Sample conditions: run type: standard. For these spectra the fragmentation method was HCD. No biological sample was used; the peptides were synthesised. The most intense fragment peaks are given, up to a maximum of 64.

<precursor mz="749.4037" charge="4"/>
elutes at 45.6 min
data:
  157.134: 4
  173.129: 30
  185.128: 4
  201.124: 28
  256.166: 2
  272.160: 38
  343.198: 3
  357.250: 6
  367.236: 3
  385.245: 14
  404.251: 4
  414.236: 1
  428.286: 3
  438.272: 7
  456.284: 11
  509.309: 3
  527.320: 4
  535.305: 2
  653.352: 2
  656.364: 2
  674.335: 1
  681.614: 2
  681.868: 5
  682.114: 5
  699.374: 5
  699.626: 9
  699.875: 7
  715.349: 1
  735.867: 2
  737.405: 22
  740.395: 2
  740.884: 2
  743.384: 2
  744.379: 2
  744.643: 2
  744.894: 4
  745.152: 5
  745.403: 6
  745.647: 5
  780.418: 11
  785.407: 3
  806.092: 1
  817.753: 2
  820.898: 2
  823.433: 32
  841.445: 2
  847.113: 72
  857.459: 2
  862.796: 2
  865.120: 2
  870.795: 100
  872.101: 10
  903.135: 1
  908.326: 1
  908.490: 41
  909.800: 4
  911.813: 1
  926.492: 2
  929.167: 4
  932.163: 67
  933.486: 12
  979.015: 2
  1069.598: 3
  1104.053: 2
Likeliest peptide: SLALAAEEPRPFSESLNIPLPRSDVGTK 90%
Chemical formula: C132H216N36O43
Mass error: +1.2 ppm
Bond coverage: 9 of 27
Measured neutral mass: 2993.586 Da
Residues whose order the peaks leave open: S1-L2, P9-I18, P19-D24, V25-K28
Annotation: {"157.134": "internal-LA-CO", "173.129": "a2", "185.128": "internal-LA", "201.124": "b2", "256.166": "internal-ALA", "272.160": "b3", "357.250": "a4", "367.236": "b4-H2O", "385.245": "b4", "404.251": "y4", "428.286": "a5", "438.272": "b5-H2O", "456.284": "b5", "509.309": "b6-H2O", "527.320": "b6", "535.305": "y10^2+", "656.364": "b7", "681.614": "y25^4+", "681.868": "y25^4+ isotope", "682.114": "y25^4+ 2nd isotope", "699.374": "y26^4+", "699.626": "y26^4+ isotope", "699.875": "y26^4+ 2nd isotope", "737.405": "y20^3+", "740.884": "b14-H2O^2+", "745.152": "parent-NH3^4+", "745.403": "parent-NH3^4+ isotope", "745.647": "parent-NH3^4+ 2nd isotope", "780.418": "y21^3+", "785.407": "b8", "823.433": "y22^3+", "847.113": "y23^3+", "870.795": "y24^3+", "908.490": "y25^3+", "932.163": "y26^3+", "1069.598": "y10"}